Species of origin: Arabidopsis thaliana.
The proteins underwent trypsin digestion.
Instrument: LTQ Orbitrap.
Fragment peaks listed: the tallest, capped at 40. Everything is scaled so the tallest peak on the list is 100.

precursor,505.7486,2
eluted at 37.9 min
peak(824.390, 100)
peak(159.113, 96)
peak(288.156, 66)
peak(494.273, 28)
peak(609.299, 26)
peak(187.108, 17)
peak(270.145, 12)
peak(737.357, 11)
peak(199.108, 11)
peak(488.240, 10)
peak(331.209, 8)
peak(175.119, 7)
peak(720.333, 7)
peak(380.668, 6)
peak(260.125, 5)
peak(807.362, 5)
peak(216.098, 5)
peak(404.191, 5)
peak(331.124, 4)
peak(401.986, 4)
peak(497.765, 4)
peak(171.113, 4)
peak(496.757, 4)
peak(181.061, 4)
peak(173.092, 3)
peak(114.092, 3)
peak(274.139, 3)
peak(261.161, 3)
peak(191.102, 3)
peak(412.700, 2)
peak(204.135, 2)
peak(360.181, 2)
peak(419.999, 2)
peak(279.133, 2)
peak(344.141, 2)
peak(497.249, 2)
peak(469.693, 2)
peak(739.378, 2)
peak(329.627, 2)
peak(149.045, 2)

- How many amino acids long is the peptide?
  The peptide is 9 residues long.

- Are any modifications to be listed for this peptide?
  No modifications to list.

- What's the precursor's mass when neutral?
  M = (m/z − 1.00728) × 2 = 1009.483 Da.

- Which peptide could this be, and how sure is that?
  1. SVSQDYGVR (confidence 99%)

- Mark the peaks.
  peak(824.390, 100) y7
peak(159.113, 96) a2
peak(288.156, 66) ?
peak(494.273, 28) y4
peak(609.299, 26) y5
peak(187.108, 17) b2
peak(270.145, 12) ?
peak(737.357, 11) y6
peak(199.108, 11) ?
peak(488.240, 10) ?
peak(331.209, 8) y3
peak(175.119, 7) y1
peak(720.333, 7) y6-NH3
peak(380.668, 6) ?
peak(260.125, 5) ?
peak(807.362, 5) y7-NH3
peak(216.098, 5) internal-SQ
peak(404.191, 5) ?
peak(331.124, 4) internal-SQD
peak(401.986, 4) ?
peak(497.765, 4) ?
peak(171.113, 4) ?
peak(496.757, 4) ?
peak(181.061, 4) ?
peak(173.092, 3) ?
peak(114.092, 3) ?
peak(274.139, 3) b3
peak(261.161, 3) ?
peak(191.102, 3) ?
peak(412.700, 2) y7²⁺
peak(204.135, 2) ?
peak(360.181, 2) y6-H2O²⁺
peak(419.999, 2) ?
peak(279.133, 2) ?
peak(344.141, 2) ?
peak(497.249, 2) ?
peak(469.693, 2) ?
peak(739.378, 2) ?
peak(329.627, 2) ?
peak(149.045, 2) ?

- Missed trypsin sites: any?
  Zero.

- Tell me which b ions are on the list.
  b2 and b3.

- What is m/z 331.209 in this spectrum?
  The ion y3 accounts for m/z 331.209: the last 3 residues (GVR), charge 1+.